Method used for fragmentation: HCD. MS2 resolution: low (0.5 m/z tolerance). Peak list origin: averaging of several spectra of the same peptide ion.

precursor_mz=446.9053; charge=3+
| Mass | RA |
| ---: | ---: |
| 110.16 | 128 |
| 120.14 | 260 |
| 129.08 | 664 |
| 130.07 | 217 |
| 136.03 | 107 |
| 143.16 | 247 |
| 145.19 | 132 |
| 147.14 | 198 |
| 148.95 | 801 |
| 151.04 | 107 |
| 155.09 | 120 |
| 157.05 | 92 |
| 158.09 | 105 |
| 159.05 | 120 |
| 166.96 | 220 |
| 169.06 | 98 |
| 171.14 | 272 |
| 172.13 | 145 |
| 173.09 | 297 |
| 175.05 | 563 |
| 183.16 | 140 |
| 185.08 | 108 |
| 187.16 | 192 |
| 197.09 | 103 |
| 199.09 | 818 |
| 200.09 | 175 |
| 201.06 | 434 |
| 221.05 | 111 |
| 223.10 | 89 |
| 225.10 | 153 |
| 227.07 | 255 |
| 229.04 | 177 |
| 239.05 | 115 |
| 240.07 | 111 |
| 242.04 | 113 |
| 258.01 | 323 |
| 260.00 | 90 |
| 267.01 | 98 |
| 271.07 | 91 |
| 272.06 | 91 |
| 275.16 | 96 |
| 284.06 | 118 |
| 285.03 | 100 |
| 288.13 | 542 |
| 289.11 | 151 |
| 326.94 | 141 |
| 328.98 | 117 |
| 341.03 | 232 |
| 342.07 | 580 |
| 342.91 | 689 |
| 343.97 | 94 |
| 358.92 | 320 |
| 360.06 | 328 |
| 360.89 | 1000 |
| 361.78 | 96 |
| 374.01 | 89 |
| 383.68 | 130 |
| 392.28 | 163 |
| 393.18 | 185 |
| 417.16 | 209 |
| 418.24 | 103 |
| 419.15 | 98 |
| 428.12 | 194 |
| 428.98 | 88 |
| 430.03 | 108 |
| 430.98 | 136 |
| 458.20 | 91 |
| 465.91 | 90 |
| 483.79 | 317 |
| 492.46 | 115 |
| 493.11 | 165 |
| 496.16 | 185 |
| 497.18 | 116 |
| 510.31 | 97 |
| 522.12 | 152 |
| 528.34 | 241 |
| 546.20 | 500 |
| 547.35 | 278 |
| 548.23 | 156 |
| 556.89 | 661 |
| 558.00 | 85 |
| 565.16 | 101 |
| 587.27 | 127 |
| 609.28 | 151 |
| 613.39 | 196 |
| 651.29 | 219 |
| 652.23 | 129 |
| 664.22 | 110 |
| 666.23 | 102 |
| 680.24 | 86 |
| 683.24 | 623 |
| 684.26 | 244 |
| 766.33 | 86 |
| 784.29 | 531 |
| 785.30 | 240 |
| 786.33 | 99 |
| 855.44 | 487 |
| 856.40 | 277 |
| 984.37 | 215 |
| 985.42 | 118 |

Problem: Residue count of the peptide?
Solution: Length: 12 residues.

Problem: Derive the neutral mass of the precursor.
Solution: 1337.694 Da, from (m/z − 1.00728) × 3.

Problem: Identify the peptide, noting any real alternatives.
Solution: ILGAEATHEELR, high, 99%

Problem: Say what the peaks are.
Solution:
ion	m/z
y1	175.05
y2	288.13
y3	417.16
y4	546.20
y5	683.24
y5^2	342.07
y6	784.29
y7	855.44
y7^2	428.12
y8	984.37
y9^2	528.34
y10^2	556.89
y11^2	613.39
b2	227.07
b3	284.06
y1-H2O	157.05
y2-NH3	271.07
y5-NH3	666.23
a2	199.09
y5 isotope	684.26
y6 isotope	785.30
y7 isotope	856.40
y8 isotope	985.42

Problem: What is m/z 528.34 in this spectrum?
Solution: Ion y9^2 is the peak at m/z 528.34: the last 9 residues (AEATHEELR), charge 2+.